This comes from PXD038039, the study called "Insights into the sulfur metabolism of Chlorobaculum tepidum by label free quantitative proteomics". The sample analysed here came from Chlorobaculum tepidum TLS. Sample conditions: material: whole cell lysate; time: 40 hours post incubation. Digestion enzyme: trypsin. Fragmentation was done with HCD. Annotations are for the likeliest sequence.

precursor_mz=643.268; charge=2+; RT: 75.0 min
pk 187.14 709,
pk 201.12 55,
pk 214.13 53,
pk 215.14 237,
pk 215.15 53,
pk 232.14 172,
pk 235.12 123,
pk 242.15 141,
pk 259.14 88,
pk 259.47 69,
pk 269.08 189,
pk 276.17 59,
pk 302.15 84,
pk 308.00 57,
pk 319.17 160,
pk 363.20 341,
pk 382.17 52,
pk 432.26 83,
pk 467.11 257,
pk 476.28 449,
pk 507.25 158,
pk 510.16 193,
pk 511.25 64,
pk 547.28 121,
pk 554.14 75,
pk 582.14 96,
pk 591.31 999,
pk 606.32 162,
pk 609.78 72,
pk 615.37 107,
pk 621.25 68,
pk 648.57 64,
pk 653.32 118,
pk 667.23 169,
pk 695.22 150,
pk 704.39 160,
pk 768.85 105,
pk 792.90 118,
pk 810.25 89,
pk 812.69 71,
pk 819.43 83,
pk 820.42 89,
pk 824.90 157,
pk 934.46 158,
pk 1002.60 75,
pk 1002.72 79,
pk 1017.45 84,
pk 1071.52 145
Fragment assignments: 276.17 y2+, 363.20 y3+, 476.28 y4+, 591.31 y5+, 704.39 y6+, 819.43 y7+, 242.15 b2+, 467.11 b4+, 582.14 b5+, 695.22 b6+, 810.25 b7+, 259.14 y2-NH3+, 554.14 a5+, 667.23 a6+
ID: LQDGDIDISTR with an iron(III) ion in place of three protons (+52.911 Da); the site is not settled 0.90
Protein: Sulfite reductase, dissimilatory-type, alpha subunit (dsrA-1, Q8K5E9) | Position in protein: 288-298 | Species: Chlorobaculum tepidum